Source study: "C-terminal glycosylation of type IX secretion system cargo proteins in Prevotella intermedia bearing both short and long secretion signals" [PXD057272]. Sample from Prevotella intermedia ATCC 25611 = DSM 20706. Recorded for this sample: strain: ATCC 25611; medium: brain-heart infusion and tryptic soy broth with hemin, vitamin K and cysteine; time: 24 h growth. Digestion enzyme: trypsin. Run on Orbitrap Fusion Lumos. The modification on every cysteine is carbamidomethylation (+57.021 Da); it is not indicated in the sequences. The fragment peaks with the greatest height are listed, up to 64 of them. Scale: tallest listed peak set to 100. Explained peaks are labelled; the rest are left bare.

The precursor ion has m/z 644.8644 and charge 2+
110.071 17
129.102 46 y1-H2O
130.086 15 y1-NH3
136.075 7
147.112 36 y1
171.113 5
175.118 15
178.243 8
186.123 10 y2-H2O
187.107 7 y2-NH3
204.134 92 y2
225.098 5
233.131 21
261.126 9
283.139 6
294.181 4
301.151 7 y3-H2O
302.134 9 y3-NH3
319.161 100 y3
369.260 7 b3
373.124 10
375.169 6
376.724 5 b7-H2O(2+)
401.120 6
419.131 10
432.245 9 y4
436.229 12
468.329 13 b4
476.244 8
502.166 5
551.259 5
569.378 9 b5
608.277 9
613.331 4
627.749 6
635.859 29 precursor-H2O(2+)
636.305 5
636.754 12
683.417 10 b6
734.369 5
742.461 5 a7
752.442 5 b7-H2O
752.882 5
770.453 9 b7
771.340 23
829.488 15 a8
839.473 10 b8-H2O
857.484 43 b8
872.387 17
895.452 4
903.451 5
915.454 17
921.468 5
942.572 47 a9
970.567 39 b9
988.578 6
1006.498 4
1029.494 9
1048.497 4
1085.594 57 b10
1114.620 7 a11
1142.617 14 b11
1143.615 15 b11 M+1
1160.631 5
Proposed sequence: RIVVTNSSIN(+0.98)GK [99%]
Modifications: deamidation on N10; Precursor mass error: -0.3 ppm; Intensity explained: 68%; Cleavages seen: 9 of 11; Neutral mass: 1287.714 Da; Order not fixed by the main ion series: R1-V3